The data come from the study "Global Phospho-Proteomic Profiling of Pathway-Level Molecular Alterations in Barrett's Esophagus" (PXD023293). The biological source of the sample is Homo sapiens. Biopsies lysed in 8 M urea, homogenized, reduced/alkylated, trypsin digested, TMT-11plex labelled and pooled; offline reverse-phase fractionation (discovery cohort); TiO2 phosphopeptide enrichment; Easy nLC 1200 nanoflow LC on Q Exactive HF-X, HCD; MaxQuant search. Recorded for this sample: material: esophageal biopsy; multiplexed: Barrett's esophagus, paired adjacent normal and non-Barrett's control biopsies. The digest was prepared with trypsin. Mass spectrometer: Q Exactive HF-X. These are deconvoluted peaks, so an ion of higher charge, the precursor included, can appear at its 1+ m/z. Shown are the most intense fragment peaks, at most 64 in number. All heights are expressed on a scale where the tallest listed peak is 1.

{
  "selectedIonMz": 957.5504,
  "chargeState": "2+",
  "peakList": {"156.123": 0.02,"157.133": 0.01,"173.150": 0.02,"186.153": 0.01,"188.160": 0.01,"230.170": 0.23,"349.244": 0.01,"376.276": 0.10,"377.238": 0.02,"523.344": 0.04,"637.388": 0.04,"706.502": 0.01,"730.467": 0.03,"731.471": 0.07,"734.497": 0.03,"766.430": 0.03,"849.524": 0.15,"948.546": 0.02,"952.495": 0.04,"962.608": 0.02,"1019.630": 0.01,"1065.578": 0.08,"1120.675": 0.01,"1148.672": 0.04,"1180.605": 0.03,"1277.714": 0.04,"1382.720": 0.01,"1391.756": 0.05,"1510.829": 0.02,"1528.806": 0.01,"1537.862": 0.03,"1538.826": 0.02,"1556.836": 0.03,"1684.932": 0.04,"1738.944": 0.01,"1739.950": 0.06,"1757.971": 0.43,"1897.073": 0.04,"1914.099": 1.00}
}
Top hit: (tmt)-FK(tmt)DLGEENFK(tmt) (almost certain)
PTMs: a TMT 6/10/11-plex tag on the N-terminus, a TMT 6/10/11-plex tag on K2 and a TMT 6/10/11-plex tag on K10
Formula: C80[13C]12H143N16[15N]3O24
Calculated monoisotopic mass: 1913.0867 Da
Intensity explained: 72%
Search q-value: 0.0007
From protein: Albumin (ALB, P02768)
Protein positions: 35-44
Species: Homo sapiens
Stretches of unproven order: none
Peak assignments: 230.17: intact tag; 349.24: a1; 376.28: y1; 377.24: b1; 523.34: y2; 637.39: y3; 706.50: a2; 734.50: b2; 766.43: y4; 849.52: b3; 948.55: precursor-H2O++; 952.50: y6; 962.61: b4; 1019.63: b5; 1065.58: y7; 1120.68: a6; 1148.67: b6; 1180.61: y8; 1277.71: b7; 1391.76: b8; 1510.83: a9; 1537.86: y9; 1538.83: b9; 1914.10: precursor